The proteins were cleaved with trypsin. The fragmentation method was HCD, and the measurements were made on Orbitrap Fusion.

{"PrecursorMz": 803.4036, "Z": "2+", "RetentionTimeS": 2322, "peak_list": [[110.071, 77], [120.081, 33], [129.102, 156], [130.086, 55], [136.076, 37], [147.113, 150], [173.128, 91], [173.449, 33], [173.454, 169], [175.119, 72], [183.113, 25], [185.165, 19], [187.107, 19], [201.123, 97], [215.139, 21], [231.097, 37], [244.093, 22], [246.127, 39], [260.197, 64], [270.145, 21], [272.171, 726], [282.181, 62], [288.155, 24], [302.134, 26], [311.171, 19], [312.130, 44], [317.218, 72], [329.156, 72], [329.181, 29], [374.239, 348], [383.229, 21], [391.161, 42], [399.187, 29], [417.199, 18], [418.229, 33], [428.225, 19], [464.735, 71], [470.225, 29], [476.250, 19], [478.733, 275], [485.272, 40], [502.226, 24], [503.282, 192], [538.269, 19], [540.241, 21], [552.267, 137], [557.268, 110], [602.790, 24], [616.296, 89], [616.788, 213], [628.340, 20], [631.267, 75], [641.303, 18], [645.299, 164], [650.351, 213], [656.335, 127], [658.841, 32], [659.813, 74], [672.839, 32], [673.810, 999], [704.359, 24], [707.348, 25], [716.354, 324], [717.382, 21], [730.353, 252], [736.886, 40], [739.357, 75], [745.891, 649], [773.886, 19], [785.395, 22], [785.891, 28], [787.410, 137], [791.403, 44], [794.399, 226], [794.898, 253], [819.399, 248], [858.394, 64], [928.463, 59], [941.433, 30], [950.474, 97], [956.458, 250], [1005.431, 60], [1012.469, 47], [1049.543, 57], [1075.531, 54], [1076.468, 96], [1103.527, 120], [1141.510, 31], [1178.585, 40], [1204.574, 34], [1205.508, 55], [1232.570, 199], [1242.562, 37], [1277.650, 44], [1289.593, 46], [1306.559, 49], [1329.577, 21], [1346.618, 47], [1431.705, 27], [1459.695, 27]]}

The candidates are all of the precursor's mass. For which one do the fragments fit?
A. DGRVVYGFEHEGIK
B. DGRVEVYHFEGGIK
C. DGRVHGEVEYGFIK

Best fit: B

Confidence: confident
Identified fragments: H immonium (110.071) | F immonium (120.081) | y1-H2O (129.102) | y1-NH3 (130.086) | Y immonium (136.076) | y1 (147.113) | internal EGG (244.093) | y2 (260.197) | b3-NH3 (312.130) | y3 (317.218) | b3 (329.156) | y4 (374.239) | internal FEGG (391.161) | b4 (428.225) | b8-NH3++ (470.225) | b8++ (478.733) | y5-H2O (485.272) | y5 (503.282) | b5-NH3 (540.241) | b9++ (552.267) | b5 (557.268) | b10++ (616.788) | a6 (628.340) | b11++ (645.299) | y6 (650.351) | b6 (656.335) | b12++ (673.810) | y12++ (717.382) | b13++ (730.353) | y13-H2O++ (736.886) | y13++ (745.891) | y7 (787.410) | a7 (791.403) | parent-H2O++ (794.399) | parent-NH3++ (794.898) | b7 (819.399) | a8 (928.463) | y8 (950.474) | b8 (956.458) | y9 (1049.543) | a9 (1075.531) | b9 (1103.527) | y10 (1178.585) | a10 (1204.574) | b10 (1232.570) | y11 (1277.650) | b11 (1289.593) | b12-NH3 (1329.577) | b12 (1346.618) | a13 (1431.705) | b13 (1459.695)